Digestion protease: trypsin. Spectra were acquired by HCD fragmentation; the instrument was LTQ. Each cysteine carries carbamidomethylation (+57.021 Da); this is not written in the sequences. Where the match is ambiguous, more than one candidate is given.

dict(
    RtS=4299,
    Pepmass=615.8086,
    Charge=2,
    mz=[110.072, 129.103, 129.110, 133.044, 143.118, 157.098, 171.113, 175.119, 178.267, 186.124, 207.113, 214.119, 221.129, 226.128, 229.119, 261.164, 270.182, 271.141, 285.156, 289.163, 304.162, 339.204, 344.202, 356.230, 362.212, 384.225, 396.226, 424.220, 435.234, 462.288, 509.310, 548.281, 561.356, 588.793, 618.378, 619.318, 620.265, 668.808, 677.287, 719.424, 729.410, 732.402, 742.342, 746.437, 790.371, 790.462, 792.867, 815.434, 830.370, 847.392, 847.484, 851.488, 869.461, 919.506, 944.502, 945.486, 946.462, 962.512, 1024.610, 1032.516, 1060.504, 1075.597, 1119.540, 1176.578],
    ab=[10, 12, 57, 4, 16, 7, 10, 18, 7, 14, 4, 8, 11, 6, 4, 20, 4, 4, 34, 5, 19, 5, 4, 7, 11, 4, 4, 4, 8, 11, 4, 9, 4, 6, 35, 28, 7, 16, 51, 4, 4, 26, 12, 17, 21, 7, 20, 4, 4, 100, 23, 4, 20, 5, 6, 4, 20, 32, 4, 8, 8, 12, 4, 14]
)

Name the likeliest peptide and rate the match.
GLNVGLGSNDER (0.99)

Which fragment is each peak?
143.118 (a2), 171.113 (b2), 175.119 (y1), 270.182 (int(VGL)), 271.141 (int(NVG)), 285.156 (b3), 304.162 (y2), 356.230 (a4), 384.225 (b4), 424.220 (b5-NH3), 620.265 (y5), 677.287 (y6), 790.371 (y7), 830.370 (y8-NH3), 847.392 (y8), 946.462 (y9), 1060.504 (y10)

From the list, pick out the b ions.
b2, b3 and b4.

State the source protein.
Purine nucleoside phosphorylase (RHE_CH03020, Q2K5U9), residues 58 to 69.